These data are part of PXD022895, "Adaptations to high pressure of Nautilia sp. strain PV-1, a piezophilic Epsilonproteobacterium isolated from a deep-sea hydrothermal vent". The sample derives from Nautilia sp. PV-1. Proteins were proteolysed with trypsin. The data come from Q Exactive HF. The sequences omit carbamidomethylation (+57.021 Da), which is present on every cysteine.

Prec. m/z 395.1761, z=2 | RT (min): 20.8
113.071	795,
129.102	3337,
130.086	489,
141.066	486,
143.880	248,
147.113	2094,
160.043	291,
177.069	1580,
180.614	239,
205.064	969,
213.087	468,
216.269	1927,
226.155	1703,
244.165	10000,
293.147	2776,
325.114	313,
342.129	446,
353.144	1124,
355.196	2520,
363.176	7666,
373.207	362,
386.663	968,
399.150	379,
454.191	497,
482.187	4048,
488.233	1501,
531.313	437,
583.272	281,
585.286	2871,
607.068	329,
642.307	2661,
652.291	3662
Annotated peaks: y1 +K (147.11), y2 +P (244.17), y3 +E (373.21), y4 +D (488.23), y5 +P (585.29), y5++ (293.15), y6 +G (642.31), b2 +M[Oxidation]G (205.06), y1-H2O (129.10), y1-NH3 (130.09), y2-H2O (226.16), y3-H2O (355.20), b2-CH4SO (141.07), b4-CH4SO (353.14), b5-CH4SO (482.19), a2 (177.07), prec-CH4SO++ (363.18), prec-NH3++ (386.66), internal PD (213.09), internal PDE (342.13), internal GPDE (399.15)
Proposed sequence: M[Oxidation]GPDEPK
How sure: confident
Modifications: oxidation on M1
Formula: C32H52N8O13S
Monoisotopic mass: 788.3375 Da
Error: +0.2 ppm
Matched intensity: 84%
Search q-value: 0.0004